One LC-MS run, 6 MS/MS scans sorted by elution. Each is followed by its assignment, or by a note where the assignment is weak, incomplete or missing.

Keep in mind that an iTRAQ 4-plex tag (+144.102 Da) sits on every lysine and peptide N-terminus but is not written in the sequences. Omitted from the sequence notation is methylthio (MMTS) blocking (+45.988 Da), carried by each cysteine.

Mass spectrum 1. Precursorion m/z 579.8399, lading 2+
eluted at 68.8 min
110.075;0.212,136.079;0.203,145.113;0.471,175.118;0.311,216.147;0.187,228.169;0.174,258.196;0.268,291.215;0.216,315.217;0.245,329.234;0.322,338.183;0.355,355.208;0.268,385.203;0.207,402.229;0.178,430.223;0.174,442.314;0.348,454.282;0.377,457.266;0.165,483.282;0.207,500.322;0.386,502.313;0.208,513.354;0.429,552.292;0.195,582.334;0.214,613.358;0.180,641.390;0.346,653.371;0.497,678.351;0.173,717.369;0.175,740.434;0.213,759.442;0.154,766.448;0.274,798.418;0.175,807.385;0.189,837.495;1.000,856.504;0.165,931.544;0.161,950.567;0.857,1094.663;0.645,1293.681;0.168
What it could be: {"IAIAQVPM[Oxidation]R": "very high"}
Explained intensity: 33%
Peaks accounted for:
175.118,y1
258.196,b1
329.234,b2
355.208,y3-CH4SO
442.314,b3
513.354,b4
582.334,y5-CH4SO
653.371,y6-CH4SO
717.369,y6
837.495,y8-CH4SO

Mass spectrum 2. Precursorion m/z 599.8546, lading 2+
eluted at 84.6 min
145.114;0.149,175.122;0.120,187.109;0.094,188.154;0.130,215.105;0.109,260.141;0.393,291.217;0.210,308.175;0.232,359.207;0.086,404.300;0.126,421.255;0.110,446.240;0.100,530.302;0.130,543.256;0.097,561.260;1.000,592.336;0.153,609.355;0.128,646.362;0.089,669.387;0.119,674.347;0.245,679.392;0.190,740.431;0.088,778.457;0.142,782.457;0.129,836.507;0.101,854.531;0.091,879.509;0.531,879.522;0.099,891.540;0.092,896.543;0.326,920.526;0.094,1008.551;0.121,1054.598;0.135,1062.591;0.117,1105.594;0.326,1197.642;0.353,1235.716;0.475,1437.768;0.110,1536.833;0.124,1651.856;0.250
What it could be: {"YIVSGMLK": "very high"}
Explained intensity: 15%
Peaks accounted for:
291.217,y1
308.175,b1
404.300,y2
421.255,b2
646.362,b5-H2O
679.392,y5
778.457,y6
891.540,y7

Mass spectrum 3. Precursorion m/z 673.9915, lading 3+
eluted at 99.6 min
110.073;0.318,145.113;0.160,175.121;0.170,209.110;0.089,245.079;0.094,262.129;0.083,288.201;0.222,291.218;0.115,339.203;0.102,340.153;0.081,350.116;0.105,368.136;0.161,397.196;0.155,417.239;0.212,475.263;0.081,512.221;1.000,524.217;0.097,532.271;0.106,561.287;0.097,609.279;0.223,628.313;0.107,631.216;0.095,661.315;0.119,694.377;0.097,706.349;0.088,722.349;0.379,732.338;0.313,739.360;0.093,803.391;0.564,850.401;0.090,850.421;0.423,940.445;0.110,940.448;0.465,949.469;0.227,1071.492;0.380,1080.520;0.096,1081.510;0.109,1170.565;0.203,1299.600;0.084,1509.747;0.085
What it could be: {"HDDPLQVMHAAEDELR": "very high"}
Explained intensity: 74%
Peaks accounted for:
110.073,Imm-H
175.121,y1
288.201,y2
339.203,int PLQ
397.196,b2
417.239,y3
512.221,b3
532.271,y4
609.279,b4
661.315,y5
706.349,y12(2+)
722.349,b5
732.338,y6
803.391,y7
850.421,b6
940.448,y8
949.469,b7
1071.492,y9
1080.520,b8
1170.565,y10

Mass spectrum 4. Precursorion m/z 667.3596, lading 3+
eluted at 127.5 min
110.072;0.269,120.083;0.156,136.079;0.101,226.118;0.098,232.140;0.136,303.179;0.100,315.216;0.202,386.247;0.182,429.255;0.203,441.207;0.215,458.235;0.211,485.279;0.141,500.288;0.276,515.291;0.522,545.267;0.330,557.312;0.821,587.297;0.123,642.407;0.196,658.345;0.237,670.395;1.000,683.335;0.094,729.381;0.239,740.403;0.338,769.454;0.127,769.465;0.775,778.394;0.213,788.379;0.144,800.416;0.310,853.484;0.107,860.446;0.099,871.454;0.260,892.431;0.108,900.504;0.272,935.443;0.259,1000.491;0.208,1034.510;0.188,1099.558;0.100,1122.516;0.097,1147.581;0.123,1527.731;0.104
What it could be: {"GIAEPQILVFSNAFHGR": "very high"}
Explained intensity: 28%
Peaks accounted for:
110.072,Imm-H
120.083,Imm-F
232.140,y2
315.216,b2
386.247,b3
515.291,b4
587.297,y5
740.403,b6
788.379,y7
853.484,b7
935.443,y8
1034.510,y9
1147.581,y10
Likely co-fragmented peptide: AVGGAGLVMVEAAAISPEGR (3+, m/z 667.03): b4 429.255, y4 458.235, b5 500.288, y5 545.267, b6 557.312, y6 658.345, b7 670.395, y7 729.381, b8 769.465, y8 800.416, y9 871.454, b9 900.504

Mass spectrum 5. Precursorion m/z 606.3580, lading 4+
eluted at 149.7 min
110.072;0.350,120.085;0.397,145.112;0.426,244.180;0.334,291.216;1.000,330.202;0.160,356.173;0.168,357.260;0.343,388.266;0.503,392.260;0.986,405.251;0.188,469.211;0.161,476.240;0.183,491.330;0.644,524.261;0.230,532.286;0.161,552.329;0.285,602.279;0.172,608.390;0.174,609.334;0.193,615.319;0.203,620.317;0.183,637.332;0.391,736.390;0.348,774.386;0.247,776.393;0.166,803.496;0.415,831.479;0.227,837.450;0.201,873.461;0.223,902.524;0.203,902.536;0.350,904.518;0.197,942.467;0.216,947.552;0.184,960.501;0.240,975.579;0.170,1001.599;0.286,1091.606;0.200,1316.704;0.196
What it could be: {"VIPPGLNSAVHSIFAGAGVVTK": "high"}
Explained intensity: 34%
Peaks accounted for:
110.072,Imm-H
244.180,b1
291.216,y1
357.260,b2
392.260,y2
491.330,y3
608.390,b5
975.579,b9-H2O

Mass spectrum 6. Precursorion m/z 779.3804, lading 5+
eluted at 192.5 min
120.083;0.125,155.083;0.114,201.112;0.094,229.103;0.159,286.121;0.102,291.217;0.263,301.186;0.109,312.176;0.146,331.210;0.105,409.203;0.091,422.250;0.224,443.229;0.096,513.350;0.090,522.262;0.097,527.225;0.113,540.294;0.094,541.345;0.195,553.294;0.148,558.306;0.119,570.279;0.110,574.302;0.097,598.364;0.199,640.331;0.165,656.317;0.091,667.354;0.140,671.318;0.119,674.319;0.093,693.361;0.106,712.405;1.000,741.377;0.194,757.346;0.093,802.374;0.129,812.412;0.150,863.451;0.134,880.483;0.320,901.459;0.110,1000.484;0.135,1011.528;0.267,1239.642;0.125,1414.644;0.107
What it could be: {"VSPLGNPAMPMPIPM[Oxidation]PTLMMVLPGMEGMATSMMK": "very low", "VSPLGNPAMPMPIPMPTLM[Oxidation]MVLPGMEGMATSMMK": "very low", "VSPLGNPAMPMPIPMPTLMM[Oxidation]VLPGMEGMATSMMK": "very low"}
The fragments leave the site open.
Peaks accounted for, taking the likeliest candidate:
155.083,int PG
229.103,int MP
286.121,int PGM
291.217,y1
331.210,b2
422.250,y2
443.229,int PTLM
513.350,a4
541.345,b4
553.294,y3
598.364,b5
640.331,y4
712.405,b6
741.377,y5
812.412,y6
880.483,b8
1000.484,y8
1011.528,b9
1239.642,b11
1414.644,y12

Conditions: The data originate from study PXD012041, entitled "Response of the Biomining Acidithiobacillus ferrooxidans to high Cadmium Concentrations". Organism of origin: Acidithiobacillus ferrooxidans ATCC 53993. Conditions of this sample: strain: ATCC 53993; material: cells; itraq mix: control (114), adapted to 100 mM CdSO4 (115), 60 min shock in 75 mM CdSO4 (116). enzyme=trypsin. The instrument used was TripleTOF 5600.